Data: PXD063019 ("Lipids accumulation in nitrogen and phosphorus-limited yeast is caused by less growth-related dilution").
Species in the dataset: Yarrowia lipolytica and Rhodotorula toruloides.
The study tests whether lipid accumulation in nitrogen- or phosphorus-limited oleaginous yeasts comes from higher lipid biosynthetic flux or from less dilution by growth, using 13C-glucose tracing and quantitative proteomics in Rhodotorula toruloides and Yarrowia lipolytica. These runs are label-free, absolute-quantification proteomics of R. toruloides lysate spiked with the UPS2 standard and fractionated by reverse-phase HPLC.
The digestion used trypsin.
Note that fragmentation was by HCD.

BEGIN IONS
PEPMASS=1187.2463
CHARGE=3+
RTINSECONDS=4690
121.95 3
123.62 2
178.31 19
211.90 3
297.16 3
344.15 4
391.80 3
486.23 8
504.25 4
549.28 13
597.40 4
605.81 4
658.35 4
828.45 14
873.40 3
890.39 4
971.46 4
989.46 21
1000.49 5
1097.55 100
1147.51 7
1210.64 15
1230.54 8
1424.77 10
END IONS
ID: ASQGAAPSGYVPNTNADGTYNVTLIPGDGIGPEISR - 0.90
Elemental formula: C153H239N43O55
Theoretical neutral mass: 3558.7227 Da
Explained intensity: 80%
Bond coverage: 10 of 35
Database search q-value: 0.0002
Source protein: Isocitrate dehydrogenase [NAD] subunit 2, mitochondrial (FGENESH: predicted gene_17.131, G1APK3)
Protein positions: 23-58
Protein's organism: Rhodotorula toruloides
Cleavage: one end was not made by the enzyme
Ion assignments: 658.35 y6; 828.45 y8; 1000.49 y10; 1097.55 y11; 549.28 y11^2; 1210.64 y12; 605.81 y12^2; 1424.77 y14; 344.15 b4; 486.23 b6; 890.39 b10; 989.46 b11; 971.46 b11-H2O; 297.16 internal GAAP; 504.25 internal PSGYV